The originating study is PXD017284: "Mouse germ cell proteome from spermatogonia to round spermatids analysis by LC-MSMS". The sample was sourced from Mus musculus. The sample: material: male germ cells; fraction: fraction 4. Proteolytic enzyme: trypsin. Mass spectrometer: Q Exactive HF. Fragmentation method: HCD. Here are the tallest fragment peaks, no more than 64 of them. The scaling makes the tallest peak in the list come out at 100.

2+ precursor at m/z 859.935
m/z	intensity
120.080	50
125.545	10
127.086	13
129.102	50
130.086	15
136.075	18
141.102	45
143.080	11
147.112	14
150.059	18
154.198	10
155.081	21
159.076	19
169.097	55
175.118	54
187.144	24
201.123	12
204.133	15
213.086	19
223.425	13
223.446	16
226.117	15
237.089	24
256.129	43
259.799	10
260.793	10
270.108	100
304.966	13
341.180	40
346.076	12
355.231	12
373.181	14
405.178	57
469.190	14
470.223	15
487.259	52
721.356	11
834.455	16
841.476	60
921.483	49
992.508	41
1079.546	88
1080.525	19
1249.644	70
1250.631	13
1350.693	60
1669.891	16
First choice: GPDVTGLSASLSFPSQR
Est. probability: 0.99
Other candidates: none found
Modifications: none | Share of listed intensity explained: 51% | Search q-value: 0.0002
Ions assigned: 270.108 [b3]; 1079.546 [y10]; 1249.644 [y12]; 1350.693 [y13]; 175.118 [y1]; 487.259 [y4]; 120.080 [F immonium]; 921.483 [y8]; 992.508 [y9]; 155.081 [b2]; 159.076 [int. TG]; 213.086 [int. PD]; 834.455 [y7]; 470.223 [b5]; 373.181 [y3-NH3]; 127.086 [a2]; 201.123 [int. VT]; 721.356 [y6]